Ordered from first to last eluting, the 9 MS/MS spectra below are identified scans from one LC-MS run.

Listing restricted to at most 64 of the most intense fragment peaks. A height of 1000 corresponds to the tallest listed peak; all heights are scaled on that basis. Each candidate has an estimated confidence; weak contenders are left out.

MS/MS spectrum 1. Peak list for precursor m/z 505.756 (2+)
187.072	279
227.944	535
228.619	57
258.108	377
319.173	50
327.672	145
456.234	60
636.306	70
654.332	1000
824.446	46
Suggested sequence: GEAVPTHGSR (very high)
Fragment assignments:
654.332	y_6
258.108	b_3
187.072	b_2
327.672	y_6++
456.234	y_4
319.173	y_3
824.446	y_8

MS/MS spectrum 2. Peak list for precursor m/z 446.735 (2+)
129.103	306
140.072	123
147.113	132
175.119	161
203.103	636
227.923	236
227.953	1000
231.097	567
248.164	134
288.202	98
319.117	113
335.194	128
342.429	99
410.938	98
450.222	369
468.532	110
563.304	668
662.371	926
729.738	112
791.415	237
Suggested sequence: TEVLDSTK (very high)
Fragment assignments:
662.371	y_6
563.304	y_5
203.103	a_2
231.097	b_2
450.222	y_4
129.103	y_1-H2O
791.415	y_7
248.164	y_2
147.113	y_1
335.194	y_3

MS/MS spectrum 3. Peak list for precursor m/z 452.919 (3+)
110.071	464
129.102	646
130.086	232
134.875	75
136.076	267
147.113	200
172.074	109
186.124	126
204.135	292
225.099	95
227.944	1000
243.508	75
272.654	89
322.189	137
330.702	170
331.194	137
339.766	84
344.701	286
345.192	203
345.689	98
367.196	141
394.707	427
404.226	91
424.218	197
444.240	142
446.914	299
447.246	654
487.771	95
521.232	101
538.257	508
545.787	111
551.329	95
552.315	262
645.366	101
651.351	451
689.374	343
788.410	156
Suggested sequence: QNKVVHINGYGK (very high)
Fragment assignments:
447.246	parent-NH3+++
129.102	y_1-H2O
538.257	y_5
110.071	imm. H
651.351	y_6
394.707	y_7++
689.374	b_6-NH3
446.914	parent-H2O+++
204.135	y_2
344.701	b_6-H2O++
136.076	imm. Y
552.315	b_5-NH3
130.086	y_1-NH3
345.192	b_6-NH3++
147.113	y_1
424.218	y_4
788.410	y_7
444.240	y_8++
367.196	y_3
186.124	y_2-H2O
172.074	internal NG
521.232	y_5-NH3
551.329	b_5-H2O
225.099	b_2-H2O

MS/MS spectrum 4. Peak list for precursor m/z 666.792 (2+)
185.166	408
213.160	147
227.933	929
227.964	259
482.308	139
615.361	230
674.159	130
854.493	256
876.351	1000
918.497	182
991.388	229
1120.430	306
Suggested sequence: VIEDPEDAEC(cam)R (high)
Fragment assignments:
876.351	y_7
185.166	a_2
1120.430	y_9
991.388	y_8
213.160	b_2

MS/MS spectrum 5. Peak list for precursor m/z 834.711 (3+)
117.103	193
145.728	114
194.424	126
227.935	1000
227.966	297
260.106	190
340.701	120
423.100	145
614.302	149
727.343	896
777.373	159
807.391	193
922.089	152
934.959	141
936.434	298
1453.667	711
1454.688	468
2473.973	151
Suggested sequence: VC(cam)M(ox)DLNNSVPEYKETTDESVR (high)
Fragment assignments:
727.343	y_12++
1453.667	y_12
936.434	y_8
807.391	y_7
260.106	b_2
614.302	y_10++
423.100	internal C(cam)M(ox)D

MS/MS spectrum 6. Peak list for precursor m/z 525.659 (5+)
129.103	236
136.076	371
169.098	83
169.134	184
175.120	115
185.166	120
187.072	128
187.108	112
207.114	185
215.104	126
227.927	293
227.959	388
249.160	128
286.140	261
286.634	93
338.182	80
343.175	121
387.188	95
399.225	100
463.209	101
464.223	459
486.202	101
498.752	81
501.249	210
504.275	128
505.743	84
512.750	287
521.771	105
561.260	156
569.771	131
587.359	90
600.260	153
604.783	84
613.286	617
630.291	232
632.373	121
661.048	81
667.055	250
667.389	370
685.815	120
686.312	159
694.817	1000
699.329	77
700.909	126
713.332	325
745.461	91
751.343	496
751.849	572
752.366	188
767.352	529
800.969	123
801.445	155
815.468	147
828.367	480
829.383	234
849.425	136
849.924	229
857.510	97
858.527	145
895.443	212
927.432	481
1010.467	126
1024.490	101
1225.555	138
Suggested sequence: VDARPC(cam)IDPVLYSQDKHEYYR (very high)
Fragment assignments:
694.817	y_10++
613.286	y_9++
767.352	y_5
927.432	b_8
464.223	b_8++
136.076	imm. Y
512.750	b_9++
286.140	b_3
630.291	y_4
849.924	y_13++ isotope
895.443	y_6
501.249	y_3
686.312	y_10-NH3++
561.260	y_8-NH3++
1225.555	y_9
849.425	y_13++
569.771	y_8++
187.072	internal DA
1010.467	y_7
215.104	b_2
343.175	internal DAR
685.815	y_10-H2O++
175.120	y_1
187.108	a_2
1024.490	b_9
486.202	internal PC(cam)ID
505.743	y_7++
338.182	y_2
699.329	b_6

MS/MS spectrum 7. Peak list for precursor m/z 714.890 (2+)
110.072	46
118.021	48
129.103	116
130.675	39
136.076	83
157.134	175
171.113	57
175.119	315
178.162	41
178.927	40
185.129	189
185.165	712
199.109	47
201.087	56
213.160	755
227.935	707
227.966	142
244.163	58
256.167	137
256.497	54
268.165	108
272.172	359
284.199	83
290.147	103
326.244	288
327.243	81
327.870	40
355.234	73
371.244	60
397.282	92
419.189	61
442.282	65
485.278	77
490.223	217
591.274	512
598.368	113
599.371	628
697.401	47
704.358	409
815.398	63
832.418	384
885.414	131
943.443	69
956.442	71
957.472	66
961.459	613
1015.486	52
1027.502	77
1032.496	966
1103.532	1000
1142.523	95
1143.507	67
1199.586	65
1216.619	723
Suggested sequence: LVLAAEQLTAEDR (very high)
Fragment assignments:
1103.532	y_10
1032.496	y_9
213.160	b_2
1216.619	y_11
185.165	a_2
961.459	y_8
591.274	y_5
704.358	y_6
832.418	y_7
175.119	y_1
326.244	b_3
490.223	y_4
185.129	internal LA
157.134	internal LA-CO
256.167	internal LAA
290.147	y_2
397.282	b_4
284.199	internal VLA
355.234	internal VLAA
943.443	y_8-H2O
1199.586	y_11-NH3
815.398	y_7-NH3
419.189	y_3
201.087	internal AE

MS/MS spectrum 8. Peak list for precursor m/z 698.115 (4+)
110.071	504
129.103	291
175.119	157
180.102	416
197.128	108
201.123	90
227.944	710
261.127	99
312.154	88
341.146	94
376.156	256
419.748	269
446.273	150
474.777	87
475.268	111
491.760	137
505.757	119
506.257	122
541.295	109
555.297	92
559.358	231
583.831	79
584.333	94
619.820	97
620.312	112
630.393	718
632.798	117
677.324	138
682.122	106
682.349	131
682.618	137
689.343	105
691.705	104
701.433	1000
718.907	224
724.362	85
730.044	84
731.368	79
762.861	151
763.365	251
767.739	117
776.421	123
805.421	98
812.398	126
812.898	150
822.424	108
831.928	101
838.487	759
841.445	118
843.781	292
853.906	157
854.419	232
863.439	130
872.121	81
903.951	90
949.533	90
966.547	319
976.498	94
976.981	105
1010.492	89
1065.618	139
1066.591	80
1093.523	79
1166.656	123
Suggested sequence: LM(ox)DLLDRHVEDGNVTVQHAALSALR (very high)
Fragment assignments:
701.433	y_7
838.487	y_8
630.393	y_6
110.071	imm. H
966.547	y_9
843.781	y_23+++
419.748	y_8++
376.156	b_3
763.365	b_13++ isotope
854.419	b_15-NH3++
559.358	y_5
718.907	y_14++
853.906	b_15-H2O++
175.119	y_1
762.861	b_13++
446.273	y_4
812.898	b_14++ isotope
1065.618	y_10
677.324	b_11++
812.398	b_14++
1166.656	y_11
776.421	y_15++
506.257	b_8++ isotope
505.757	b_8++
767.739	y_21+++
475.268	y_9-NH3++
197.128	b_2-CH4SO
691.705	y_19+++
831.928	y_16-H2O++
261.127	b_2
805.421	y_22+++
619.820	b_10++
584.333	y_11++ isotope
976.498	b_17++
555.297	b_9++
949.533	y_9-NH3
201.123	internal VT
903.951	b_16-NH3++
1010.492	b_8
312.154	b_3-CH4SO
474.777	y_9-H2O++
730.044	y_20+++
583.831	y_11++

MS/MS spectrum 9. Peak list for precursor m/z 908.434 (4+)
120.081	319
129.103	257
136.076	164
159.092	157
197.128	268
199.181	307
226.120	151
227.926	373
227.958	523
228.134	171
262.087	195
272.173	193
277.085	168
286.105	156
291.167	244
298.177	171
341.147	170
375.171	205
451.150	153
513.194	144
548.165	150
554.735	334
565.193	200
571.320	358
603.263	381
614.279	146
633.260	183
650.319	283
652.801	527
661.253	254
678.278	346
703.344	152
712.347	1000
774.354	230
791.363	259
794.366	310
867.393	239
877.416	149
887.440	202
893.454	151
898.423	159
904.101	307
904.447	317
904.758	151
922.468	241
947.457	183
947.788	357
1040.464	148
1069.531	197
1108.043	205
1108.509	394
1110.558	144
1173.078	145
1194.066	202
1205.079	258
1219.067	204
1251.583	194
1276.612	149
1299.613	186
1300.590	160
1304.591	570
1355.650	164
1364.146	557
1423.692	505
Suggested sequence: SSEM(ox)NILIPQDGDYREFPVPEQFKTTWDGSK (high)
Fragment assignments:
712.347	y_12++
1364.146	y_23++
1423.692	y_12
947.788	y_24+++ isotope
678.278	b_6
120.081	imm. F
904.447	b_8
794.366	y_7
197.128	internal PV
791.363	b_7
129.103	y_1-H2O
661.253	b_6-NH3
291.167	y_3
922.468	y_8
1108.043	y_18++
375.171	internal M(ox)NI
1194.066	y_20++
565.193	b_5
1069.531	y_9
262.087	internal M(ox)N
1251.583	y_21++
947.457	y_24+++
228.134	internal NI
341.147	internal PQD
277.085	internal EM(ox)
136.076	imm. Y
159.092	imm. W
286.105	b_3-H2O
451.150	b_4
703.344	y_12-H2O++
226.120	internal PQ
548.165	b_5-NH3
877.416	y_22+++
614.279	b_6-CH4SO
513.194	internal PQDGD

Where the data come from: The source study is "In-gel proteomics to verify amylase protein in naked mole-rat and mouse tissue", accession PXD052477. The study's record names Mus musculus and Heterocephalus glaber. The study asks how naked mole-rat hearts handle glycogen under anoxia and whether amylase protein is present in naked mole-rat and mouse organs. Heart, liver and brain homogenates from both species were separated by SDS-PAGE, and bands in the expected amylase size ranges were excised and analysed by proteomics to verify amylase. Conditions of this sample: extract: in-gel tryptic digest. Peptides were produced with trypsin as the protease. Acquisition details: instrument Orbitrap Exploris 480, fragmentation HCD.